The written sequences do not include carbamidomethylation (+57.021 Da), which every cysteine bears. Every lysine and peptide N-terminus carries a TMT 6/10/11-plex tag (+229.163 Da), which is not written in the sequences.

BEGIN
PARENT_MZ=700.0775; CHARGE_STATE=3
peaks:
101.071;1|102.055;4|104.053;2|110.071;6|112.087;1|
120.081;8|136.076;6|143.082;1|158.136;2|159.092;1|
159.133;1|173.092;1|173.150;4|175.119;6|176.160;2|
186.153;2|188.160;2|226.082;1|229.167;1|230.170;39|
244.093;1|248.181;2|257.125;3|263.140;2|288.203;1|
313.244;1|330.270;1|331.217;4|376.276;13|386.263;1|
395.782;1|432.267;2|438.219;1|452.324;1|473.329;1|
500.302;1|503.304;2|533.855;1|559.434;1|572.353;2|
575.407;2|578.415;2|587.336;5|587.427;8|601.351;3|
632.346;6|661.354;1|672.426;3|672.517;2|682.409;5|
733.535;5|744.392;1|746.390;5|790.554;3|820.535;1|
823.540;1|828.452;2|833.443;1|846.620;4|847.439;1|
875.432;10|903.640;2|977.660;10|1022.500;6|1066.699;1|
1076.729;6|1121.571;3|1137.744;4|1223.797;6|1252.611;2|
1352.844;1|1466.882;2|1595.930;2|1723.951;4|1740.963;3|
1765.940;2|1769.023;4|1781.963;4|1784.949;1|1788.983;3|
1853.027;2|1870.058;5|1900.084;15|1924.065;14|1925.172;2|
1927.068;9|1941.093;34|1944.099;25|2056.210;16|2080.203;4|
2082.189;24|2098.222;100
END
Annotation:
  102.055 Imm-E
  104.053 Imm-M
  120.081 Imm-F
  230.170 intact tag
  331.217 b(1)
  376.276 y(1)
  432.267 b(2)
  503.304 b(3)
  632.346 b(4)
  733.535 y(2)
  746.390 b(5)
  846.620 y(3)
  847.439 a(6)
  875.432 b(6)
  977.660 y(4)
  1022.500 b(7)
  1076.729 y(5)
  1121.571 b(8)
  1223.797 y(6)
  1252.611 b(9)
  1352.844 y(7)
  1466.882 y(8)
  1595.930 y(9)
  2098.222 p
Plausible peptides: {"TTAENEFVMLKK": "99%"}
Mods: only the fixed ones
Theoretical neutral mass: 2097.2112 Da
Matched intensity: 46%
Cleavages seen: 11 of 11
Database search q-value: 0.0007
Source protein: Keratin, type II cytoskeletal 5 (KRT5, P13647)
Residues: 266-277
Precursor neutral mass: 2097.211 Da
Order not shown by the fragments: none

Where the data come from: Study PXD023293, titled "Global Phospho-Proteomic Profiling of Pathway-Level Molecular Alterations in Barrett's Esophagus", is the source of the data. Origin (species): Homo sapiens. The sample: material: esophageal biopsy; multiplexed: Barrett's esophagus, paired adjacent normal and non-Barrett's control biopsies. Proteins were cut into peptides with trypsin. Instrument | Q Exactive HF-X. The peak lists were processed by MaxQuant, which moves fragments of known charge to their 1+ m/z.